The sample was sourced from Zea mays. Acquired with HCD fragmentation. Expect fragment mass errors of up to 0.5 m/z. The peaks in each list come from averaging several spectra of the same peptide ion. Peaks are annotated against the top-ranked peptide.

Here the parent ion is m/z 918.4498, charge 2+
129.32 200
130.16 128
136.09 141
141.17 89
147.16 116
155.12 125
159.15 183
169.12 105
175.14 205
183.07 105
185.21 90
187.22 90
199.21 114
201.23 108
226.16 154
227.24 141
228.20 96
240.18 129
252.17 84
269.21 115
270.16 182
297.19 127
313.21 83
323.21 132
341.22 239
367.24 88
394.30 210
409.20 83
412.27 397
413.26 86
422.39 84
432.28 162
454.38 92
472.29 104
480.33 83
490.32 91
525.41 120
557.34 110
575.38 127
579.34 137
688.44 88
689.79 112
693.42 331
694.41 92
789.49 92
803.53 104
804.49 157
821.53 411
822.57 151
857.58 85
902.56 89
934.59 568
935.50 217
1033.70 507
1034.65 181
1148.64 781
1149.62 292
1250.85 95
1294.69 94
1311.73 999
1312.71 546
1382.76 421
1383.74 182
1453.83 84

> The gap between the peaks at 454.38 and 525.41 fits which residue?
The distance between the peaks is 71.03, which fits the residue mass of alanine (A), 71.04.

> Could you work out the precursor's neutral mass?
1834.885 Da, found by subtracting 1.00728 from the m/z and multiplying the difference by 2.

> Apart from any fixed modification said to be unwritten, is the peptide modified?
No, none to report.

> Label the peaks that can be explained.
y_1 +R = 175.14, y_3 +QE = 432.28, y_4 +F = 579.34, y_5 +N = 693.42, y_6 +Q = 821.53, y_7 +L = 934.59, y_8 +V = 1033.70, y_9 +D = 1148.64, y_10 +Y = 1311.73, y_11 +A = 1382.76, y_12 +A = 1453.83, b_5 = 454.38, b_6 +A = 525.41, b_7 +Y = 688.44, b_8 +D = 803.53, b_9 +V = 902.56, y_10-NH3 = 1294.69, a_2 = 201.23, y_6-NH3 or y_14++ = 804.49, imm(Y) = 136.09, y_5 isotope = 694.41, y_6 isotope = 822.57, y_7 isotope = 935.50, y_8 isotope = 1034.65, y_9 isotope = 1149.62, y_10 isotope = 1312.71, y_11 isotope = 1383.74

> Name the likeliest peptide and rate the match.
IDGPAAYDVLQNFQER [0.99]

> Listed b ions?
b5, b6, b7, b8 and b9.

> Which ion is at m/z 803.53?
m/z 803.53 corresponds to b_8, i.e. the first 8 residues (IDGPAAYD), charge 1+.